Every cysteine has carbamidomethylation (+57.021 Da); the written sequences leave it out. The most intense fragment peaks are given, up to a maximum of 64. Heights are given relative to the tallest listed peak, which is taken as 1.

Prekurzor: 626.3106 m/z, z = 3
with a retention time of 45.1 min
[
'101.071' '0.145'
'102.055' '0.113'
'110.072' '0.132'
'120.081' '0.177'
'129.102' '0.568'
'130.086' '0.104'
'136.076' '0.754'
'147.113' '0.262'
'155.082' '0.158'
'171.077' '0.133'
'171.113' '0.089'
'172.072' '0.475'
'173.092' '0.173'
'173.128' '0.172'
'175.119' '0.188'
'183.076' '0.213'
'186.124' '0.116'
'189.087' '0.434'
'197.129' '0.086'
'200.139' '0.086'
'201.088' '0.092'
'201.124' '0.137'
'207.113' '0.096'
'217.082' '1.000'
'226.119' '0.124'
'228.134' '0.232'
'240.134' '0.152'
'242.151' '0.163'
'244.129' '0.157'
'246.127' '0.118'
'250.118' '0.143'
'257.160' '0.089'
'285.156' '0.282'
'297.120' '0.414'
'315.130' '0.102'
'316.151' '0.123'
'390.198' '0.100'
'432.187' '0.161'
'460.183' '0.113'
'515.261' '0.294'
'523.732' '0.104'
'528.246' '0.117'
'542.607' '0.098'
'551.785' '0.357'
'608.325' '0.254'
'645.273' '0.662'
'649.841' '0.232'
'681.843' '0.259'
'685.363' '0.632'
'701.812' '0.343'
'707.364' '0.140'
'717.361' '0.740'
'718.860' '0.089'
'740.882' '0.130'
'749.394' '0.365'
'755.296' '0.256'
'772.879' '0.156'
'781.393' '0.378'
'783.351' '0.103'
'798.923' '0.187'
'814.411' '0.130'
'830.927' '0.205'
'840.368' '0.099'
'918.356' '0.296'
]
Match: SEVQAM(ox)LGQSAEELRGR - 0.90
Calculated mass: 1875.9109 Da | Error: -0.5 ppm | Intensity explained: 38% | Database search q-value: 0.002 | From protein: Apolipoprotein E (NOP53, A0ABI7Y5R7) | Stretches of unproven order: S1-E2, G8-G16
Peaks accounted for:
b2: 217.082
y13^2: 717.361
y13-CH4SO^2: 685.363
a2: 189.087
y14^2: 781.393
y14-CH4SO^2: 749.394
y10^2: 551.785
y12^2: 681.843
y11^2: 608.325
y12-CH4SO^2: 649.841
y15^2: 830.927
y1: 175.119
y15-CH4SO^2: 798.923
y14-NH3^2: 772.879
imm. Q: 101.071
b3: 316.151
imm. E: 102.055

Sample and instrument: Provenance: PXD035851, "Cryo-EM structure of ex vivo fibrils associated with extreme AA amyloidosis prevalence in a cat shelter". The sample under study is from Felis catus. Experimental condition: strain: domestic short hair; material: kidney; health: AA amyloidosis with renal failure; setting: animal shelter. The peptides come from proteins digested with trypsin. Note that the data were acquired on Q Exactive with HCD fragmentation.